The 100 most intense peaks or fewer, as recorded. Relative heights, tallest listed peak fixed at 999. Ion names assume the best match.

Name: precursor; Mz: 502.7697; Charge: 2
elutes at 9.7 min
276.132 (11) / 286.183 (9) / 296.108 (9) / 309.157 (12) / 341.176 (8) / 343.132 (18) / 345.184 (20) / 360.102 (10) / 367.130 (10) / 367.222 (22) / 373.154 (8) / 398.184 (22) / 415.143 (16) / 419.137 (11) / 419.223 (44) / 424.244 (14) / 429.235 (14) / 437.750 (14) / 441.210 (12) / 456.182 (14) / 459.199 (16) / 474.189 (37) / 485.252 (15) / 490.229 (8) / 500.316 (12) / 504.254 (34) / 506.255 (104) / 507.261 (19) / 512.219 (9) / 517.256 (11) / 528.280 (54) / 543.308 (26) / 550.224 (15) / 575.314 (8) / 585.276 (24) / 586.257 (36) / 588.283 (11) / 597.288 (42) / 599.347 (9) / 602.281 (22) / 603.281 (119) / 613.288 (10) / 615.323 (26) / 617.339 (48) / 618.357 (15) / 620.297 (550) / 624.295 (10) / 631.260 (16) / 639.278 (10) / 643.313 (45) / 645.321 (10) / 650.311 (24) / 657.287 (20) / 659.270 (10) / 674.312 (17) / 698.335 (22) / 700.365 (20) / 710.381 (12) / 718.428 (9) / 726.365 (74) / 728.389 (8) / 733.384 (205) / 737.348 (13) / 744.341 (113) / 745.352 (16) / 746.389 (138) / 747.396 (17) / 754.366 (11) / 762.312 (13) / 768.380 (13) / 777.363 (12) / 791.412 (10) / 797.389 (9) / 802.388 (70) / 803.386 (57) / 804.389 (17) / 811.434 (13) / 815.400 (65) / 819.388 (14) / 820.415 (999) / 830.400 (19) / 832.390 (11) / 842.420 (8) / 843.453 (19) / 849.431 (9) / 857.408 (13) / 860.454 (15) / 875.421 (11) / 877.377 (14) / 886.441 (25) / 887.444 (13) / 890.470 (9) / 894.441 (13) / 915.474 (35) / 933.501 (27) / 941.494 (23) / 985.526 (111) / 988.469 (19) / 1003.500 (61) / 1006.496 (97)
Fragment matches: 419.223 (y4); 506.255 (y5); 507.261 (y5 iso1); 602.281 (y6-H2O); 620.297 (y6); 733.384 (y7); 820.415 (y8); 933.501 (y9)
Best candidate: ALSINSGNTK (prob. 0.99)
Modified residues: none
Molecular formula: C41H73N13O16
Calculated monoisotopic mass: 1003.5298 Da
Backbone bonds with an ion: 6 of 9
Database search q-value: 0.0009
Protein match: Electroneutral sodium bicarbonate exchanger 1 (Slc4a8, Q8JZR6)
Neutral mass: 1003.525 Da

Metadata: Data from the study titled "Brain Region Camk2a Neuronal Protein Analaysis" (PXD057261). The sample material stems from Mus musculus. Sample details: extract: BONCAT-labelled protein enrichment (DBCO beads). Protease: trypsin. The instrument was timsTOF Pro.